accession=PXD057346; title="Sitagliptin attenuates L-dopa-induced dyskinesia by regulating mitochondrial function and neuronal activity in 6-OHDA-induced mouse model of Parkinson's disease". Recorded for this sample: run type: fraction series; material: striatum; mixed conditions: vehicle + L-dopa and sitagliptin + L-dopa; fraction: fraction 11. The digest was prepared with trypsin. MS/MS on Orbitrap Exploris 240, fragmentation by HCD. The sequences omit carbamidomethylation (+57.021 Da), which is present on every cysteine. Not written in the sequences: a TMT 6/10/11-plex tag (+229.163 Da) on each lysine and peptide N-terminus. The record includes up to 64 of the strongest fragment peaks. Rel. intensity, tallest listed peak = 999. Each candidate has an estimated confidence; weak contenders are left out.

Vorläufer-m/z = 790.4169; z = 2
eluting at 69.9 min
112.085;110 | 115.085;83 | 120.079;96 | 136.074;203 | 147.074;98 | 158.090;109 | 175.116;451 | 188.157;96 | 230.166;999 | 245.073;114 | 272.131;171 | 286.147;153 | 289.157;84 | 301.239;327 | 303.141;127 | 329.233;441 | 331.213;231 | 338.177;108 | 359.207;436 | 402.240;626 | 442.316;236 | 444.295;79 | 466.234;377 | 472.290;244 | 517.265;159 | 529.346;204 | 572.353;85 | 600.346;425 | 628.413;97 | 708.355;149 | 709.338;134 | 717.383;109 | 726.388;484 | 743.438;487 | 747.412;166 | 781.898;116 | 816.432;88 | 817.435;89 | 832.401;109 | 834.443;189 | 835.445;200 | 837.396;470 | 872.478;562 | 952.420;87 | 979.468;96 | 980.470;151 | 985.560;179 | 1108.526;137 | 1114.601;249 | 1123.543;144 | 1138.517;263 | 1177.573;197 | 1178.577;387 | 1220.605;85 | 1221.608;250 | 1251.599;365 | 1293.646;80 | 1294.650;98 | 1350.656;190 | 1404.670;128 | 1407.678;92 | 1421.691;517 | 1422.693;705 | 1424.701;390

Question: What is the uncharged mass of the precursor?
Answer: Subtract 1.00728 from the m/z and multiply the result by 2: 1578.819 Da.

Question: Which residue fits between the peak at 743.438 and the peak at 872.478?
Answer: For a gap of 129.040, the match is glutamate (E), with residue mass 129.043.

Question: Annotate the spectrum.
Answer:
  112.085 R-17 immonium
  136.074 Y immonium
  147.074 y(1)
  230.166 intact tag
  286.147 y(2)-17
  301.239 a(1)
  329.233 b(1)
  442.316 b(2)
  466.234 y(3)
  529.346 b(3)
  628.413 b(4)
  708.355 y(5)
  717.383 b(10)(2+)
  743.438 b(5)
  781.898 parent-17(2+)
  837.396 y(6)
  872.478 b(6)
  952.420 y(7)
  985.560 b(7)
  1114.601 b(8)
  1138.517 y(9)
  1251.599 y(10)

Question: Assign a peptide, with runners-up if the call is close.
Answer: VISVDELEYRQ
Match confidence: firm, 99%
Close rivals: none in contention

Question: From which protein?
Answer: Eukaryotic translation initiation factor 4E transporter (Eif4enif1, Q9EST3), residues 973 to 983.

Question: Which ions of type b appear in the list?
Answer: b1, b2, b3, b4, b5, b6, b7, b8 and b10.

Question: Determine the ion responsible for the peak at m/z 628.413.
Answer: The peak at m/z 628.413 comes from b(4), that is, the first 4 residues (VISV), charge 1+.